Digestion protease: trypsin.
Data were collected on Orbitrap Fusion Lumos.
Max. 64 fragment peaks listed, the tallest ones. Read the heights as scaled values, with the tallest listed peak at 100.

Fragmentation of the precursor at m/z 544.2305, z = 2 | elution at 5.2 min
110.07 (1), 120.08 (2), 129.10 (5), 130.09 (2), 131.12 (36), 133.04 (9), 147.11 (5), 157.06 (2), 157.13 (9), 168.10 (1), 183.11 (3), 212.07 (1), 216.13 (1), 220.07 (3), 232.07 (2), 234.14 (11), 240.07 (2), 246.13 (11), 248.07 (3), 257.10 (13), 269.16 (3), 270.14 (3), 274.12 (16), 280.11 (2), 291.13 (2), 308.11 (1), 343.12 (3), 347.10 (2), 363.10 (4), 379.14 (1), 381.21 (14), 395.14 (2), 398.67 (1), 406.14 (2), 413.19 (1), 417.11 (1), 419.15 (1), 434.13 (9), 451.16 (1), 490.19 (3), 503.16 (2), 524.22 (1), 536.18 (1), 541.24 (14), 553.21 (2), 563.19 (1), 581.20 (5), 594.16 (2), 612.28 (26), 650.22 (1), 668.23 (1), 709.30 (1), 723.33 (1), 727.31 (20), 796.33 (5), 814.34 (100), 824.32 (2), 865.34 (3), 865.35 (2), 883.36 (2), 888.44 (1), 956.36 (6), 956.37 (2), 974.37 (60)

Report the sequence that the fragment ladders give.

The 2+ precursor at m/z 544.2305 corresponds to a neutral mass of 1086.446 Da.

y ladder from the C-terminus, baseline water + proton = 19.018:
y1 147.11: +128.09 = K
y2 234.14: +87.03 = S
y3 381.21: +147.07 = F
y4 541.24: +160.03 = C(+57.02)
y5 612.28: +71.04 = A
y6 727.31: +115.03 = D
y7 814.34: +87.03 = S
y8 974.37: +160.03 = C(+57.02)
The whole peptide (MH+) lies 113.08 above the last y ion, matching L/I

The match is LC(+57.02)SDAC(+57.02)FSK (calculated mass 1086.447 Da). Note that the steps do not separate L from I.

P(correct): 99%
Assignments:
814.34,y7
974.37,y8
612.28,y5
727.31,y6
274.12,b2
541.24,y4
381.21,y3
246.13,a2
234.14,y2
434.13,C(+57.02)SDA internal
133.04,imm C(cam)
956.36,y8-H2O
147.11,y1
129.10,y1-H2O
796.33,y7-H2O
363.10,C(+57.02)SD internal
220.07,C(+57.02)S-CO internal
248.07,C(+57.02)S internal
130.09,y1-NH3
232.07,AC(+57.02) internal
395.14,C(+57.02)FS internal
347.10,DAC(+57.02) internal
280.11,C(+57.02)F-CO internal
120.08,imm F
398.67,y7-H2O 2+
308.11,C(+57.02)F internal
216.13,y2-H2O
709.30,y6-H2O
379.14,AC(+57.02)F internal
524.22,y4-NH3